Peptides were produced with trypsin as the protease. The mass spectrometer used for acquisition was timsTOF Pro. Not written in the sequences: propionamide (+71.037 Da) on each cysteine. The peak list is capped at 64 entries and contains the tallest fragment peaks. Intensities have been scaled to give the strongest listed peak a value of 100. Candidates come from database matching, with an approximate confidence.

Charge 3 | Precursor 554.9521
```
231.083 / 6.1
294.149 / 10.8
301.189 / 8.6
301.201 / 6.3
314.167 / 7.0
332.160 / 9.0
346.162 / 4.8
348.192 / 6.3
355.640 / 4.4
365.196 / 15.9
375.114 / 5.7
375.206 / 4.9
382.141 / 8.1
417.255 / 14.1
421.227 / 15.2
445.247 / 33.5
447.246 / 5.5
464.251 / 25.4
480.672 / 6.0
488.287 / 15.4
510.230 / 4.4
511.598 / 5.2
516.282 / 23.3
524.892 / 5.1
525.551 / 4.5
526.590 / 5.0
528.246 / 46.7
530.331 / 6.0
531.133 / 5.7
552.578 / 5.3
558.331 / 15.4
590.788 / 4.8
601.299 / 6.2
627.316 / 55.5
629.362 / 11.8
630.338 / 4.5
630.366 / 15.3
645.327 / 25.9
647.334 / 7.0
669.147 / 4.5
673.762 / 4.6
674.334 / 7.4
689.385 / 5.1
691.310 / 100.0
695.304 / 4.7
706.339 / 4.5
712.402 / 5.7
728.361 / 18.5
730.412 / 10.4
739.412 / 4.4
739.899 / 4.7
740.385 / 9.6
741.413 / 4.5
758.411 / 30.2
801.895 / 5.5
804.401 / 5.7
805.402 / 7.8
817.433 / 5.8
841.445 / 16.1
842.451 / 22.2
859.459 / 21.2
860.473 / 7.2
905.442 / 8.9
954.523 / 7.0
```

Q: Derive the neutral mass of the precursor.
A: A neutral mass of 1661.834 Da follows from (m/z − 1.00728) × 3.

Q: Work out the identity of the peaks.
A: 294.149 y2; 528.246 y4; 691.310 y5; 346.162 y5^2; 804.401 y6; 905.442 y7; 445.247 b4; 558.331 b5; 629.362 b6; 758.411 b7; 859.459 b8; 301.189 y3-64; 464.251 y4-64; 627.316 y5-64; 601.299 y10-17^2; 841.445 b8-18; 954.523 b9-18; 417.255 a4; 730.412 a7; 332.160 PAY internal; 348.192 AYL internal; 382.141 YAM[+15.9949] internal; 516.282 PAYLA internal; 645.327 PAYLAE internal

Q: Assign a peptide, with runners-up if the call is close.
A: IPAYLAETLYYAM[+15.9949]K, 99%

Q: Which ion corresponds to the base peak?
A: At m/z 691.310 the ion is y5, which denotes the last 5 residues (YYAMK), charge 1+.

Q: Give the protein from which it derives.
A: Annexin A5 (ANXA5, P08758), residues 247 to 260.